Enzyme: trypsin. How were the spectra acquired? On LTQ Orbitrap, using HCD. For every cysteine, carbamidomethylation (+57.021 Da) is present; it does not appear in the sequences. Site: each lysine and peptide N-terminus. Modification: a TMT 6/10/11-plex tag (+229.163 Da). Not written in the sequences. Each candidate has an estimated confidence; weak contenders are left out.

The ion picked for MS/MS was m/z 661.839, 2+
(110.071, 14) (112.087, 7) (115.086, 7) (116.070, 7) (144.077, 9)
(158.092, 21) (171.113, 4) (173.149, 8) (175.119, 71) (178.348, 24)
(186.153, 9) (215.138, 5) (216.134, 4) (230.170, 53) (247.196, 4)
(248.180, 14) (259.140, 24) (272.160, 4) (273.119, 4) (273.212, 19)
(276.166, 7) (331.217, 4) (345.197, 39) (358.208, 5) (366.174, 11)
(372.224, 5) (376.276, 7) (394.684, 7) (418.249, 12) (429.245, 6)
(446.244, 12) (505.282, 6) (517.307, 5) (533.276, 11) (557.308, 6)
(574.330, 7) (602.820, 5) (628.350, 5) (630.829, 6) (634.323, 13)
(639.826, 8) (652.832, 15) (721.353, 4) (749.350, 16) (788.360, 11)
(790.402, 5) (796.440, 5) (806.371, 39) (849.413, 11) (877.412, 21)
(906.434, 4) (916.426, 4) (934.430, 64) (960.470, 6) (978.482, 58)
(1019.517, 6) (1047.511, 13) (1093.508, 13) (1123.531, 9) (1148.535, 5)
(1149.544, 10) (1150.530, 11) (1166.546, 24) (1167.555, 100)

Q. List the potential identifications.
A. DTSESGAGLTR, probability 99%

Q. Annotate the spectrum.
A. Imm-R-NH3 = 112.087, y_1-NH3 = 158.092, int(GL) = 171.113, y_1 = 175.119, int(LT) = 215.138, whole tag = 230.170, y_2-NH3 = 259.140, int(GLT) = 272.160, int(SGAG) = 273.119, y_2 = 276.166, b_1 = 345.197, y_3-NH3 = 372.224, a_2 = 418.249, y_4-NH3 = 429.245, b_2 = 446.244, a_3 = 505.282, y_5 = 517.307, b_3 = 533.276, y_6-NH3 = 557.308, y_6 = 574.330, parent-H2O(2+) = 652.832, a_5 = 721.353, b_5 = 749.350, b_6-H2O = 788.360, y_8 = 790.402, b_6 = 806.371, a_7 = 849.413, b_7 = 877.412, a_8 = 906.434, b_8-H2O = 916.426, b_8 = 934.430, y_10-H2O = 960.470, y_10 = 978.482, a_9 = 1019.517, b_9 = 1047.511

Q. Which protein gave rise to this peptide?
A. Melanoma-associated antigen D2 (MAGED2, Q9UNF1, Homo sapiens), residues 3 to 13.

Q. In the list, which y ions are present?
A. y1, y2, y5, y6, y8 and y10.

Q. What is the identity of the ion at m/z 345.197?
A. The peak at m/z 345.197 is b_1: the first residue (D), charge 1+.

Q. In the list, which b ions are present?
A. b1, b2, b3, b5, b6, b7, b8 and b9.